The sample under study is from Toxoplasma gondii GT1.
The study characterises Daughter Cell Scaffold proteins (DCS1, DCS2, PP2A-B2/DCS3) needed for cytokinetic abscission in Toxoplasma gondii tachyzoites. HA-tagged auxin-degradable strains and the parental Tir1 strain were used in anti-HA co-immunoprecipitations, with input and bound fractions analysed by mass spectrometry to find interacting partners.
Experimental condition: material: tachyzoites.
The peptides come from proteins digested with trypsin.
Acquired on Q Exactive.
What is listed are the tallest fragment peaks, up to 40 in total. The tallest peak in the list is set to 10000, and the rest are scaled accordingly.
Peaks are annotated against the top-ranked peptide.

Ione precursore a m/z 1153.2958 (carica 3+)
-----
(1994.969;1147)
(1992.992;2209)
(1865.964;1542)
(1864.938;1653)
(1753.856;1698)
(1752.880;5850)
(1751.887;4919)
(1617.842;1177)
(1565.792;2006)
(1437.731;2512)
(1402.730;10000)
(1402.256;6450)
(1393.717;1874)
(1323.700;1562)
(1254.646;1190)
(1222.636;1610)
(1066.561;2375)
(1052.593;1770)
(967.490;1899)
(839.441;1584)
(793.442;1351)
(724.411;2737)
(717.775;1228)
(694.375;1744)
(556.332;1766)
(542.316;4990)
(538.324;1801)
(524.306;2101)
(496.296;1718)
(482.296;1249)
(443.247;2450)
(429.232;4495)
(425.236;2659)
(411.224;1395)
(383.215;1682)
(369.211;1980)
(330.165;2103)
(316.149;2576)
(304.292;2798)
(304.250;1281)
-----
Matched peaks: 383.215 [y3+], 496.296 [y4+], 724.411 [y6+], 839.441 [y7+], 967.490 [y8+], 1066.561 [y9+], 1222.636 [y11+], 1323.700 [y12+], 1437.731 [y13+], 1565.792 [y14+], 1751.887 [y15+], 1864.938 [y16+], 1992.992 [y17+], 1402.256 [y25++], 556.332 [b5+], 411.224 [y7-H2O++], 1393.717 [y25-NH3++], 538.324 [b5-H2O+], 316.149 [internal SEV], 330.165 [internal ISE], 369.211 [internal PTVA], 429.232 [internal ISEV], 443.247 [internal LISE], 482.296 [internal PTVAI], 1752.880 [y15+ M+1]
Suggested sequence: ILISEVPTVAIETVQIWQNTGVVQDEVLAHR (confidence 99%)
Calculated mass: 3456.8617 Da
Matched intensity: 63%
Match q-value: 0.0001
Source protein: DNA-directed RNA polymerase I RPAC1 (TGGT1_267390, A0A125YSE5)
Location: 89-119
Organism: Toxoplasma gondii
Residues whose order the peaks leave open: I1-E5, P7-V14, G21-V22, E26-V27, A29-R31